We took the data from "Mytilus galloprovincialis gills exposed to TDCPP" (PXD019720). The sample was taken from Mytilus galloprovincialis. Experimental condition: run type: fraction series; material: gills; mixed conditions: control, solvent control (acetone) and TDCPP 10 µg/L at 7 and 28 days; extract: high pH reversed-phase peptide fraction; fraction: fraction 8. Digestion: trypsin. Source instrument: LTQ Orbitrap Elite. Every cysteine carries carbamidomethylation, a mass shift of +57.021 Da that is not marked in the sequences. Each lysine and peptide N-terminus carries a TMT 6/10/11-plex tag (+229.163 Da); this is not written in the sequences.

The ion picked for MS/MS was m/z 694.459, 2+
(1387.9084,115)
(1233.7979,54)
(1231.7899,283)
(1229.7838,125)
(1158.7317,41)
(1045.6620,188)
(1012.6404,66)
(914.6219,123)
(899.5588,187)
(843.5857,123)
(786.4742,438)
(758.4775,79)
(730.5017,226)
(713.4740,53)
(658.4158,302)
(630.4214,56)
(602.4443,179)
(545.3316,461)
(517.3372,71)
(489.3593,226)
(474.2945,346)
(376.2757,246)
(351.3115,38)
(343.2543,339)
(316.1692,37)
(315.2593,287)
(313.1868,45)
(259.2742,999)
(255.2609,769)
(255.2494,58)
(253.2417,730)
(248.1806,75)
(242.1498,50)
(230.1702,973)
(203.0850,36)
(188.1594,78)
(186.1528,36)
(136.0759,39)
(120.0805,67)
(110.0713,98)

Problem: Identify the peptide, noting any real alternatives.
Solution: IMAIQILK, 99%

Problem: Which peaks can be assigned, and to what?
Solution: 230.17 is whole tag; 545.33 is b(3); 786.47 is b(5); 474.29 is b(2); 343.25 is b(1); 658.42 is b(4); 315.26 is a(1); 376.28 is y(1); 730.50 is y(4); 489.36 is y(2); 1045.66 is y(7); 899.56 is b(6); 602.44 is y(3); 843.59 is y(5); 914.62 is y(6); 1387.91 is p; 758.48 is a(5); 517.34 is a(3); 1012.64 is b(7); 630.42 is a(4); 713.47 is y(4)-NH3; 242.15 is IQ internal; 313.19 is AIQ internal; 316.17 is MAI internal; 203.09 is MA internal

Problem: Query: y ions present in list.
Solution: y1, y2, y3, y4, y5, y6 and y7.

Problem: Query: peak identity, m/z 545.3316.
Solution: Assignment for m/z 545.3316: b(3), i.e. the first 3 residues (IMA), charge 1+.

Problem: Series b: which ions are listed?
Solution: b1, b2, b3, b4, b5, b6 and b7.